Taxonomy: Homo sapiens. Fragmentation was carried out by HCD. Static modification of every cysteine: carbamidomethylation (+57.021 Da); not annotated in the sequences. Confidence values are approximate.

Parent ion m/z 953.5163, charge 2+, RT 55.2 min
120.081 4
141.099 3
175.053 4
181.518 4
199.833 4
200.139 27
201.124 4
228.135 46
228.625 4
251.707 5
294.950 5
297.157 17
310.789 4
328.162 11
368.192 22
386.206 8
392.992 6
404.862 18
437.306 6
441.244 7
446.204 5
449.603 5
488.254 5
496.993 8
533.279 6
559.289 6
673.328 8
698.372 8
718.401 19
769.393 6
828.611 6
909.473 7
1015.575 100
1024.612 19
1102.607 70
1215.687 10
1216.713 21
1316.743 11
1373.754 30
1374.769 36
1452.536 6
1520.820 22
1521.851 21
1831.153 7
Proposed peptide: NLSAFGTLSPSLGNSSILK
How sure: highly likely
Calculated mass: 1905.0207 Da; Error: -1.4 ppm; Share of listed intensity explained: 68%; Bond coverage: 8 of 18; Organism: Homo sapiens; Measured neutral mass: 1905.018 Da; Residues the ladder does not order: N1-L2, S3-A4, P10-L12, G13-K19
Annotated peaks: y10 1015.575; y11 1102.607; b2 228.135; y14 13C 1374.769; y14 1373.754; a2 200.139; b4-18 368.192; y15 1520.820; y7 718.401; b3-18 297.157; y13 1316.743; y12 1215.687; b7-18 673.328; b4 386.206; b5 533.279; Imm-F 120.081; LS internal 201.124